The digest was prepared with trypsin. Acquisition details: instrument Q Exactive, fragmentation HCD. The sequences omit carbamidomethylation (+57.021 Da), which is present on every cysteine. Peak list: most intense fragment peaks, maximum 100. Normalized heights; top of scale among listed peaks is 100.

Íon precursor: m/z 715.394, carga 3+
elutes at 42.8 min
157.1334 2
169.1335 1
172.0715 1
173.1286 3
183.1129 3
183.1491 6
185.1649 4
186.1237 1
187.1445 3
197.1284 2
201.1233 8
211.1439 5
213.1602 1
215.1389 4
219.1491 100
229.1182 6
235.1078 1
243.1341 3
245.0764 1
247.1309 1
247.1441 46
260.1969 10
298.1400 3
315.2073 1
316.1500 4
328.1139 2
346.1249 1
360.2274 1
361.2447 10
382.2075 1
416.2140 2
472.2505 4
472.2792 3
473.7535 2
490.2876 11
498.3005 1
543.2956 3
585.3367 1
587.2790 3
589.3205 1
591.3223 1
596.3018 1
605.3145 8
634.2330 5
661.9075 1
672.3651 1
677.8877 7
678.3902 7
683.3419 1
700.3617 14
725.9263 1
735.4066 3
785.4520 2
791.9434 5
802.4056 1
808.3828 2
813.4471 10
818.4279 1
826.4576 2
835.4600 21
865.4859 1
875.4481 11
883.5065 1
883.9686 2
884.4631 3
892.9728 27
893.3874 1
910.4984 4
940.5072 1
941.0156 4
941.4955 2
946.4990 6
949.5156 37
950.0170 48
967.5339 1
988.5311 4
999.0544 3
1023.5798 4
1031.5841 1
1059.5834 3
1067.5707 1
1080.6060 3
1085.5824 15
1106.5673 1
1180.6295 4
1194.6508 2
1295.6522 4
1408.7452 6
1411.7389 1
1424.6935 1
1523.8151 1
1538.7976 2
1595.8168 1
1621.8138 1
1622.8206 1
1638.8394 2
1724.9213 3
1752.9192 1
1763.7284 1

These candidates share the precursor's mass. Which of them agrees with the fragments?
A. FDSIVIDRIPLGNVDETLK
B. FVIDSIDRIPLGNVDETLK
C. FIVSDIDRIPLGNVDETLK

Answer: B

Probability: 99%
Fragment assignments:
y2	260.20
y3	361.24
y4	490.29
y5	605.31
y7	818.43
y8	875.45
y9	988.53
y10	1085.58
y10²⁺	543.30
y12²⁺	677.89
y13²⁺	735.41
y14²⁺	791.94
y15²⁺	835.46
y16²⁺	892.97
y17²⁺	949.52
y18²⁺	999.05
b2	247.14
b3	360.23
b8	946.50
b8²⁺	473.75
b9	1059.58
y4-H2O	472.28
y10-H2O	1067.57
y11-NH3²⁺	591.32
y15-H2O²⁺	826.46
y16-NH3²⁺	884.46
y17-H2O²⁺	940.51
a2	219.15
a9	1031.58
internal GN	172.07
internal SI-CO	173.13
internal SI-H2O	183.11
internal IP-CO	183.15
internal VI-CO	185.16
internal TL-CO	187.14
internal TL-H2O	197.13
internal SI	201.12
internal IP	211.14
internal VI	213.16
internal TL	215.14
internal ID	229.12
internal DE	245.08
internal IDS-H2O	298.14
internal IDS	316.15
internal DET-H2O	328.11
internal DET	346.12
internal PLGN	382.21
internal SIDR	472.25
internal IDRI	498.30
internal PLGNVD	596.30
y12²⁺ iso1	678.39
y17²⁺ iso1	950.02